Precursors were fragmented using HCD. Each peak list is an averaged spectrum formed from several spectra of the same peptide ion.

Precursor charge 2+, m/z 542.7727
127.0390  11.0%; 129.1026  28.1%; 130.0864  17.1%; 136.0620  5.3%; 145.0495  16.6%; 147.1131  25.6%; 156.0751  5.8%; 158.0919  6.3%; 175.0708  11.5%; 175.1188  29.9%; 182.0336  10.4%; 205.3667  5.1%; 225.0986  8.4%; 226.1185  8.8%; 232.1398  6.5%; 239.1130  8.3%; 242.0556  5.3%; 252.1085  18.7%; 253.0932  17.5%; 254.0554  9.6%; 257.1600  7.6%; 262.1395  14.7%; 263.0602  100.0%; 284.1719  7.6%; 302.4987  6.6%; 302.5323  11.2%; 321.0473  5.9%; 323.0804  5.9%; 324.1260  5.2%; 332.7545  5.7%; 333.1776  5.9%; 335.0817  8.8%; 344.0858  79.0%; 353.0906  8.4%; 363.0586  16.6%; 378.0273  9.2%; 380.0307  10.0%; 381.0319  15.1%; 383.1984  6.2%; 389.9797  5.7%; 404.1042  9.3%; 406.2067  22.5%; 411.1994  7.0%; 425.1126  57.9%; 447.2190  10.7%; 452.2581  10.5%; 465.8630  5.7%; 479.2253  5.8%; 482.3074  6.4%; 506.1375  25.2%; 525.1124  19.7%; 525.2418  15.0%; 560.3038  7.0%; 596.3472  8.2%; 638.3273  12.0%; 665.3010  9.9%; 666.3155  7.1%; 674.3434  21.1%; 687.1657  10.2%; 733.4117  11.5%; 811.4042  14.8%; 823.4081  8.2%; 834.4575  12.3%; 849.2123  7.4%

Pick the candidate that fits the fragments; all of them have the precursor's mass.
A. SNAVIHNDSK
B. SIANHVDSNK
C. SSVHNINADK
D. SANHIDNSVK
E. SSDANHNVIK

C, i.e. SSVHNINADK. A count of matched b and y ions gives 1 for A, 2 for B, 13 for C, 2 for D and 2 for E.

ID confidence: 99%
Peak assignments: y1 at 147.1131, y2 at 262.1395, y3 at 333.1776, y4 at 447.2190, y5 at 560.3038, y6 at 674.3434, y7 at 811.4042, y7²⁺ at 406.2067, b2 at 175.0708, b4 at 411.1994, b5 at 525.2418, b6 at 638.3273, b8 at 823.4081, y1-H2O at 129.1026, y1-NH3 at 130.0864, a4 at 383.1984